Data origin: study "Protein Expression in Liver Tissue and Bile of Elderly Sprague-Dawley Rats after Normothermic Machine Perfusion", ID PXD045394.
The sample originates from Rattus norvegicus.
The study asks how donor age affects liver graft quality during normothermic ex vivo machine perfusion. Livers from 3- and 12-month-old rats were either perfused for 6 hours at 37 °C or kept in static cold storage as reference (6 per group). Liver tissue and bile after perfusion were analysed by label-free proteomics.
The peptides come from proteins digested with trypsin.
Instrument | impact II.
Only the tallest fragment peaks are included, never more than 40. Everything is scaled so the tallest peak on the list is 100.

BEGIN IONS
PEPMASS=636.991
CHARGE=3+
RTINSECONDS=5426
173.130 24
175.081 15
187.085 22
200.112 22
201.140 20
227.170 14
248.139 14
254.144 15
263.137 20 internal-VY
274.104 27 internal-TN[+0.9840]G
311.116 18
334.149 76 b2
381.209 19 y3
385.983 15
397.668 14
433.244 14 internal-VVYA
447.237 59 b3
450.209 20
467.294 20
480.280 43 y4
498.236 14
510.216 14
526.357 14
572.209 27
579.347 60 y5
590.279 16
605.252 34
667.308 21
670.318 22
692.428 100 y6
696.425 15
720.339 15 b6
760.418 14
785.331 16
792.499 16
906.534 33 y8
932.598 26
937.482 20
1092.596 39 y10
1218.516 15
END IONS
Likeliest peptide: FWITN[+0.9840]GPDADVLVVYAK
Estimated confidence: 0.95
Calculated monoisotopic mass: 1907.9669 Da
Explained intensity: 49%
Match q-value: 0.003
Protein's organism: Rattus norvegicus
Neutral mass: 1907.951 Da